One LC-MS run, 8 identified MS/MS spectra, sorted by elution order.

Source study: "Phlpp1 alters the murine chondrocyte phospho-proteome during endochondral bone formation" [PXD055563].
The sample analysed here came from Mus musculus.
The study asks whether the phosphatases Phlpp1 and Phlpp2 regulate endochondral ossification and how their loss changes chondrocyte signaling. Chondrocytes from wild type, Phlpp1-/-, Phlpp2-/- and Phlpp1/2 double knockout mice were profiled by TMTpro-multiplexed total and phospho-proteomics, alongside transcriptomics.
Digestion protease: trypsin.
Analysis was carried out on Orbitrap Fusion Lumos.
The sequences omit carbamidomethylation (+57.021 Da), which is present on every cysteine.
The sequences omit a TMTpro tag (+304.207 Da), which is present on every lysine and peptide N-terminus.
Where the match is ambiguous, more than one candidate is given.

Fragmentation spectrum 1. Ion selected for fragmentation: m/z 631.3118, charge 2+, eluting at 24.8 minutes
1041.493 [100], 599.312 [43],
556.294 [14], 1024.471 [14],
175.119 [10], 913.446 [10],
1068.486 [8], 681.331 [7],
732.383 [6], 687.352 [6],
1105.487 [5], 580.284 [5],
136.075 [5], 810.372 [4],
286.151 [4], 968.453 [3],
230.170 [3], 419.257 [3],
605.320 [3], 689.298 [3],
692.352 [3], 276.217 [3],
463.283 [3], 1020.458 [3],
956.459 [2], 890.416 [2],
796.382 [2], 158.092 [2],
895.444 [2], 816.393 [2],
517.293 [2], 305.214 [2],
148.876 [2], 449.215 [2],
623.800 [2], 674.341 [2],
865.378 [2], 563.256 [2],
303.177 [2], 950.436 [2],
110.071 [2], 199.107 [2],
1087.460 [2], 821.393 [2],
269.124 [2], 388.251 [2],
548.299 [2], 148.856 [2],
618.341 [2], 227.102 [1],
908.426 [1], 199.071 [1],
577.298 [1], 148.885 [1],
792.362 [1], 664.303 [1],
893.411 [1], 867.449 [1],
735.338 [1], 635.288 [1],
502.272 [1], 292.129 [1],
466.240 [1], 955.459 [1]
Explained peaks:
* 175.119 = y1
* 303.177 = y2
* 466.240 = y3
* 580.284 = y4
* 681.331 = y5
* 810.372 = y6
* 796.382 = b4
* 158.092 = y1-NH3
* 286.151 = y2-NH3
* 449.215 = y3-NH3
* 563.256 = y4-NH3
* 664.303 = y5-NH3
* 792.362 = y6-H2O
* 517.293 = b2-CH4SO
* 618.341 = b3-CH4SO
* 732.383 = b4-CH4SO
* 895.444 = b5-CH4SO
* 599.312 = prec-CH4SO++
* 136.075 = immonium Y
* 305.214 = whole tag
Candidates: {"M[Oxidation]ETNYQR": "high, 90%"}
Explained intensity: 32%
Bonds covered: 6 of 6
Measured neutral mass: 1260.609 Da
Looks chimeric with: NEGSESAPEGQAQQR/3 at m/z 631.31, with y4 502.272, b2 548.299, b3 605.320, y6 687.352, b4 692.352, y7 816.393, b5 821.393, b6 908.426, y8 913.446

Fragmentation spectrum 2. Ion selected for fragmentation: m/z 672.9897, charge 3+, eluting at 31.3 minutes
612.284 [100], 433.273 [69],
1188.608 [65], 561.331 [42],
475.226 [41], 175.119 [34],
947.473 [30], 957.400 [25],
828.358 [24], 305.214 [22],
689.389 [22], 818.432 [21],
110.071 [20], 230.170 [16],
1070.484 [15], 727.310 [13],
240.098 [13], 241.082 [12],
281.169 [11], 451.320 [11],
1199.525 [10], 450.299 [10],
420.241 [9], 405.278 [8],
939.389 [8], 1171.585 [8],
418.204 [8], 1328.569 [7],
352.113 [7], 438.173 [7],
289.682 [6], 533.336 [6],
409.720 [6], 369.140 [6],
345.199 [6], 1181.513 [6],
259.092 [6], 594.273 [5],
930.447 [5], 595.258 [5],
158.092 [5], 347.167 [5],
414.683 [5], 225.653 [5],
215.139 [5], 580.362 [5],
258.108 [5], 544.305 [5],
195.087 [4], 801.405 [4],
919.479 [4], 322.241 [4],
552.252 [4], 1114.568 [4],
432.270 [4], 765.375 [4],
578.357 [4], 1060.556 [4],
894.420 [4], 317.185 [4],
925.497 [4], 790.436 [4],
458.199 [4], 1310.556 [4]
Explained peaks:
* 175.119 = y1
* 347.167 = y3
* 418.204 = y4
* 475.226 = y5
* 612.284 = y6
* 727.310 = y7
* 828.358 = y8
* 414.683 = y8++
* 957.400 = y9
* 1070.484 = y10
* 1199.525 = y11
* 1328.569 = y12
* 433.273 = b1
* 561.331 = b2
* 689.389 = b3
* 818.432 = b4
* 947.473 = b5
* 1060.556 = b6
* 158.092 = y1-NH3
* 458.199 = y5-NH3
* 594.273 = y6-H2O
* 595.258 = y6-NH3
* 939.389 = y9-H2O
* 1181.513 = y11-H2O
* 1310.556 = y12-H2O
* 544.305 = b2-NH3
* 801.405 = b4-NH3
* 930.447 = b5-NH3
* 1171.585 = b7-H2O
* 405.278 = a1
* 533.336 = a2
* 790.436 = a4
* 919.479 = a5
* 195.087 = int(HG)
* 240.098 = int(QE-H2O)
* 241.082 = int(EE-H2O)
* 258.108 = int(QE)
* 259.092 = int(EE)
* 110.071 = immonium H
* 305.214 = whole tag
Candidates: {"QQQEELETDHGAGDR": "very high, 99%"}
Explained intensity: 75%
Bonds covered: 13 of 14
Measured neutral mass: 2015.947 Da

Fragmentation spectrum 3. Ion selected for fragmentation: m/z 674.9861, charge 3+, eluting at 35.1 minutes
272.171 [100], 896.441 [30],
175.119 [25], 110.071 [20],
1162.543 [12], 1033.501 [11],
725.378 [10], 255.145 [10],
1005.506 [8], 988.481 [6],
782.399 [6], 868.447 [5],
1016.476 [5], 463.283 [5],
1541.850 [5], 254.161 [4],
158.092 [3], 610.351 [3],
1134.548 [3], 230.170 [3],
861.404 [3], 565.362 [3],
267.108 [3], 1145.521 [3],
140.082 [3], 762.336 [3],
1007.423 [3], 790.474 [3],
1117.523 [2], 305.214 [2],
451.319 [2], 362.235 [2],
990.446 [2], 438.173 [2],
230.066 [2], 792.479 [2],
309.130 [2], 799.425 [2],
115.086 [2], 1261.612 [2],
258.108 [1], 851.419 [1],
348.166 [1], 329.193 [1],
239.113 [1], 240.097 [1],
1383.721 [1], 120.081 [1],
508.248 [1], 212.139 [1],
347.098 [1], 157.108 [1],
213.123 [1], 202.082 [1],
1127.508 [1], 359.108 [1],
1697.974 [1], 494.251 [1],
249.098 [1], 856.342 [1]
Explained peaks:
* 175.119 = y1
* 272.171 = y2
* 762.336 = y7
* 861.404 = y8
* 990.446 = y9
* 1127.508 = y10
* 362.235 = b1
* 463.283 = b2
* 610.351 = b3
* 725.378 = b4
* 782.399 = b5
* 896.441 = b6
* 1033.501 = b7
* 1162.543 = b8
* 1261.612 = b9
* 157.108 = y1-H2O
* 158.092 = y1-NH3
* 254.161 = y2-H2O
* 255.145 = y2-NH3
* 1016.476 = b7-NH3
* 508.248 = b7-H2O++
* 1145.521 = b8-NH3
* 868.447 = a6
* 1005.506 = a7
* 1134.548 = a8
* 202.082 = int(SN)
* 239.113 = int(HE-CO)
* 249.098 = int(HE-H2O)
* 267.108 = int(HE)
* 309.130 = int(GNH)
* 438.173 = int(GNHE)
* 110.071 = immonium H
* 120.081 = immonium F
* 305.214 = whole tag
Candidates: {"GTFDGNHEVSNSSDPR": "very high, 99%"}
Explained intensity: 85%
Bonds covered: 11 of 15
Measured neutral mass: 2021.936 Da

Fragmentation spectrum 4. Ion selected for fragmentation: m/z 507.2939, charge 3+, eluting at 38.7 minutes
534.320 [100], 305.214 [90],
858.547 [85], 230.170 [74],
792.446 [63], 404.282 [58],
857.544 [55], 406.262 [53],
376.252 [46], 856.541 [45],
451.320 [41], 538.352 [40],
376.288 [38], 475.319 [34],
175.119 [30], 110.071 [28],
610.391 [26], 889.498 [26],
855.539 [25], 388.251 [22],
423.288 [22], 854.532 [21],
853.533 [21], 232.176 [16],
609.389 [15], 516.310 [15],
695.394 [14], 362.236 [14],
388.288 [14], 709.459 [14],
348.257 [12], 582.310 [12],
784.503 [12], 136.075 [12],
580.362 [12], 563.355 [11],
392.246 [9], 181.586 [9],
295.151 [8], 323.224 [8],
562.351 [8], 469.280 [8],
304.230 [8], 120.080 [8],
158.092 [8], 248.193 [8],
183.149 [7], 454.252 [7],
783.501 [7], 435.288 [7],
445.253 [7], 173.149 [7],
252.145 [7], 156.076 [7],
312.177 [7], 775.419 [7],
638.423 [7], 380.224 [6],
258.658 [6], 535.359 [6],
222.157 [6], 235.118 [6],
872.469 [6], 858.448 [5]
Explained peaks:
* 175.119 = y1
* 312.177 = y2
* 454.252 = y4
* 582.310 = y5
* 695.394 = y6
* 792.446 = y7
* 889.498 = y8
* 445.253 = y8++
* 406.262 = b1
* 534.320 = b2
* 158.092 = y1-NH3
* 295.151 = y2-NH3
* 775.419 = y7-NH3
* 872.469 = y8-NH3
* 516.310 = b2-H2O
* 110.071 = immonium H
* 305.214 = whole tag
Candidates: {"TQPPPLQAAHR": "very high, 99%"}
Explained intensity: 34%
Bonds covered: 9 of 10
Measured neutral mass: 1518.860 Da

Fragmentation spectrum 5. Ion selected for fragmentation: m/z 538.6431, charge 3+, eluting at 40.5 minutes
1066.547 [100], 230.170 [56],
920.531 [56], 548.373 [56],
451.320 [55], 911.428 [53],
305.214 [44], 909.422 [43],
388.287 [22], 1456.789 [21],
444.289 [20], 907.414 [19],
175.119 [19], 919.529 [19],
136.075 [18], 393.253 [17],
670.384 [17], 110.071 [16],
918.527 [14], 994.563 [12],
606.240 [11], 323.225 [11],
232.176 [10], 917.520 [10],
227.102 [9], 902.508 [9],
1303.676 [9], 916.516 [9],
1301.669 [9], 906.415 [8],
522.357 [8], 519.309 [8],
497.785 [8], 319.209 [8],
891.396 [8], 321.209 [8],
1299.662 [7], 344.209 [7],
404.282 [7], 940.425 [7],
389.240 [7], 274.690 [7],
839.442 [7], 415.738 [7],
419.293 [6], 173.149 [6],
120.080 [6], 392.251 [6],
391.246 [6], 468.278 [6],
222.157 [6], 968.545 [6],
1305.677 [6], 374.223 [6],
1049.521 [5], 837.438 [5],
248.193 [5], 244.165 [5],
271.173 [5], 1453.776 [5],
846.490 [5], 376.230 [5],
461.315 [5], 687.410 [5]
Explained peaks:
* 451.320 = y1
* 548.373 = y2
* 274.690 = y2++
* 461.315 = b1
* 687.410 = b3
* 344.209 = b3++
* 1066.547 = b6
* 271.173 = b2-NH3++
* 670.384 = b3-NH3
* 1049.521 = b6-NH3
* 606.240 = int(PEYTD)
* 136.075 = immonium Y
* 305.214 = whole tag
Candidates: {"RPEYTDPK": "high, 85%"}
Explained intensity: 34%
Bonds covered: 4 of 7
Measured neutral mass: 1612.907 Da

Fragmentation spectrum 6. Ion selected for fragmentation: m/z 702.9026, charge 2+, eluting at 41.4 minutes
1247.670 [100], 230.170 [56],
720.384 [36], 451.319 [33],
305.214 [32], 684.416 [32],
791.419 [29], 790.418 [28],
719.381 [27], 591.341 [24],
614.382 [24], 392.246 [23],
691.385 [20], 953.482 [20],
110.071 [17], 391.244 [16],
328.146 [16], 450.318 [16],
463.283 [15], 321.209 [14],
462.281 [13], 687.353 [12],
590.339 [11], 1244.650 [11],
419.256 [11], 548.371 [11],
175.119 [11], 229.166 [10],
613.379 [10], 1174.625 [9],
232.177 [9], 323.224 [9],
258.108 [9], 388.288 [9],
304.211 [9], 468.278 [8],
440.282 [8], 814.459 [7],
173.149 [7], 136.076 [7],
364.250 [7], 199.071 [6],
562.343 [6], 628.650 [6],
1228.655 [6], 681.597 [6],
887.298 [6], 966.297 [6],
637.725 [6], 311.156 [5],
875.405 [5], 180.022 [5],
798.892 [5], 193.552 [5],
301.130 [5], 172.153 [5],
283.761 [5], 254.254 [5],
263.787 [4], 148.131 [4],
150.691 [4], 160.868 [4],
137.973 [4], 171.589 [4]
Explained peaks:
* 451.319 = y1
* 614.382 = y2
* 814.459 = y4
* 392.246 = b1
* 463.283 = b2
* 591.341 = b3
* 720.384 = b4
* 791.419 = b5
* 364.250 = a1
* 136.076 = immonium Y
* 305.214 = whole tag
Candidates: {"SAQEAYK": "very high, 99%"}
Explained intensity: 27%
Bonds covered: 6 of 6
Measured neutral mass: 1403.791 Da

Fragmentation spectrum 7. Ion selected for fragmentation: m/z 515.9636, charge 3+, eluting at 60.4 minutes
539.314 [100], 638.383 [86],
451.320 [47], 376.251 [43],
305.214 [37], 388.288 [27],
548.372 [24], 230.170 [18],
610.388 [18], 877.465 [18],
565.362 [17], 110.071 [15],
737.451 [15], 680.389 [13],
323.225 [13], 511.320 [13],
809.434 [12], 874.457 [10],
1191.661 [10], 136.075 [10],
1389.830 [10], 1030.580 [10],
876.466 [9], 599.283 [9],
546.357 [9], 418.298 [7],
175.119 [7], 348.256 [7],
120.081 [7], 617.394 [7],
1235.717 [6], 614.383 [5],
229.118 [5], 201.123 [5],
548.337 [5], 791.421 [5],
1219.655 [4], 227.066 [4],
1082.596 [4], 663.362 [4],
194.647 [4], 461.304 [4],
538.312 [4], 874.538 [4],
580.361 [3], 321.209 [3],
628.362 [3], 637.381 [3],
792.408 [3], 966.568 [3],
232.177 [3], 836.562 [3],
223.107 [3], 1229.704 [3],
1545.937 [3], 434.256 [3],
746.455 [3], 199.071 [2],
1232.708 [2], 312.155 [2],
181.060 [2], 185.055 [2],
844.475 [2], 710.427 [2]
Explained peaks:
* 451.320 = y1
* 565.362 = y2
* 680.389 = y3
* 809.434 = y4
* 376.251 = b1
* 539.314 = b2
* 638.383 = b3
* 737.451 = b4
* 548.337 = y2-NH3
* 663.362 = y3-NH3
* 791.421 = y4-H2O
* 792.408 = y4-NH3
* 348.256 = a1
* 511.320 = a2
* 610.388 = a3
* 201.123 = int(VE-CO)
* 229.118 = int(VE)
* 136.075 = immonium Y
* 305.214 = whole tag
Candidates: {"AYVVEDNK": "very high, 99%"}
Explained intensity: 60%
Bonds covered: 7 of 7
Measured neutral mass: 1544.869 Da

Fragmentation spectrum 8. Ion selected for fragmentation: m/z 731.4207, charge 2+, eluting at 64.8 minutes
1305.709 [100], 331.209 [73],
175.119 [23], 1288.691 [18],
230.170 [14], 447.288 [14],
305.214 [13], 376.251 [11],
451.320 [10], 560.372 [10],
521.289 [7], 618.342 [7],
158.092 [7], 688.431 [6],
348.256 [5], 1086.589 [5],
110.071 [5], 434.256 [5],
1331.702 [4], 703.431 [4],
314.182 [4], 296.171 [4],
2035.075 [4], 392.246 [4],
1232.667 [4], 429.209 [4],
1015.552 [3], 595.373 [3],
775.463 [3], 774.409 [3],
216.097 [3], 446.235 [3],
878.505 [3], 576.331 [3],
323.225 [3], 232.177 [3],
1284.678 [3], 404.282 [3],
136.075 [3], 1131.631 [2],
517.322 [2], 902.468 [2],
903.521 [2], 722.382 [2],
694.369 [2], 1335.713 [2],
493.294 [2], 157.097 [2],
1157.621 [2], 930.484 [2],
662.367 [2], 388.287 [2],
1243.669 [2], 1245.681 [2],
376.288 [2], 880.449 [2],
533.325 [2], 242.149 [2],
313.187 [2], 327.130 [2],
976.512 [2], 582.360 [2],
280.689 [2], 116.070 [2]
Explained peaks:
* 175.119 = y1
* 331.209 = y3
* 446.235 = y4
* 774.409 = y7
* 902.468 = y8
* 1015.552 = y9
* 1086.589 = y10
* 376.251 = b1
* 447.288 = b2
* 560.372 = b3
* 688.431 = b4
* 775.463 = b5
* 903.521 = b6
* 1131.631 = b8
* 158.092 = y1-NH3
* 314.182 = y3-NH3
* 429.209 = y4-NH3
* 348.256 = a1
* 157.097 = int(GV)
* 216.097 = int(QS)
* 242.149 = int(IQ)
* 313.187 = int(AIQ)
* 305.214 = whole tag
Candidates: {"AAIQSQLDGVR": "very high, 99%"}
Explained intensity: 45%
Bonds covered: 9 of 10
Measured neutral mass: 1460.827 Da